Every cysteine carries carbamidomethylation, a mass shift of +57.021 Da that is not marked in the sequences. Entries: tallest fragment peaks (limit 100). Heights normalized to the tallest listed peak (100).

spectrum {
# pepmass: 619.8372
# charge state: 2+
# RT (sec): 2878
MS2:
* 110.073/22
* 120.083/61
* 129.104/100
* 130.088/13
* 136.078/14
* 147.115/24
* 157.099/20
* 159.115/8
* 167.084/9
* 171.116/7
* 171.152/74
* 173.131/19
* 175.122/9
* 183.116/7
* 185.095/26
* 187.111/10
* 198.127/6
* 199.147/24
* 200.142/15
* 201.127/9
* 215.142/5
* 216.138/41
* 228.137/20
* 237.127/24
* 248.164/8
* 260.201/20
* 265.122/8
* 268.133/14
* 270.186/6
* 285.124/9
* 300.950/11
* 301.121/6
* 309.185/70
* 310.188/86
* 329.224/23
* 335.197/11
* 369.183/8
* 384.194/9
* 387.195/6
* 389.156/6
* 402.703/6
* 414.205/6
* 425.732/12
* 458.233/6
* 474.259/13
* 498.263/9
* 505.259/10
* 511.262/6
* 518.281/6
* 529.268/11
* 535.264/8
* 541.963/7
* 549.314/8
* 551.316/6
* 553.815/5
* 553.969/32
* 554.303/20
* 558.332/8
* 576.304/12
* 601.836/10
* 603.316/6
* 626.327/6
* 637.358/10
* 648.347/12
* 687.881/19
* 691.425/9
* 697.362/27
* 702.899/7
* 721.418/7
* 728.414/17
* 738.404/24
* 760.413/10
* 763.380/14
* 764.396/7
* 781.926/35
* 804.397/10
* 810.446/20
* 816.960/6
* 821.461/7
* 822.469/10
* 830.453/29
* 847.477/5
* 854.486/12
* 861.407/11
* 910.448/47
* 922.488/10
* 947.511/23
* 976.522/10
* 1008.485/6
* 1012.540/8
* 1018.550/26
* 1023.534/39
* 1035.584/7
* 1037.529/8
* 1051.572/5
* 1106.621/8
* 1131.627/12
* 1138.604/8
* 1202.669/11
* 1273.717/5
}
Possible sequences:
1. SKIFDICDLK (99%)
Modified residues: only the fixed ones | Elemental formula: C55H91N13O17S | Explained intensity: 25% | Cleavages seen: 7 of 9 | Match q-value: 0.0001 | Source protein: Glycosyl transferase family 1 domain-containing protein (CNY62_04685, A0A1D2LXV5) | Protein positions: 655-664 | Protein's organism: Brochothrix thermosphacta | Precursor neutral mass: 1237.660 Da | Residues whose order the peaks leave open: S1-K2, C7-D8
Annotated peaks:
147.115 → y1
260.201 → y2
535.264 → y4
648.347 → y5
763.380 → y6
910.448 → y7
1023.534 → y8
216.138 → b2
329.224 → b3
129.104 → y1-H2O
130.088 → y1-NH3
198.127 → b2-H2O
120.083 → imm(F)
Probably co-isolated: VVPSTTAAIAHIAQYSTK (3+), giving b2 199.147, y2 248.164, y3 335.197, y4 498.263, y5 626.327, y6 697.362, y7 810.446, y8 947.511, y9 1018.550, y10 1131.627, y11 1202.669, y12 1273.717

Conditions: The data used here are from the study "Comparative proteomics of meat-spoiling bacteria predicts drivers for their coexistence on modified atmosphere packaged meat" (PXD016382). Sample details: material: bacterial cells; medium: meat simulation medium; time: exponential growth phase. The sample was digested using trypsin. Acquisition details: instrument Q Exactive HF-X, fragmentation HCD.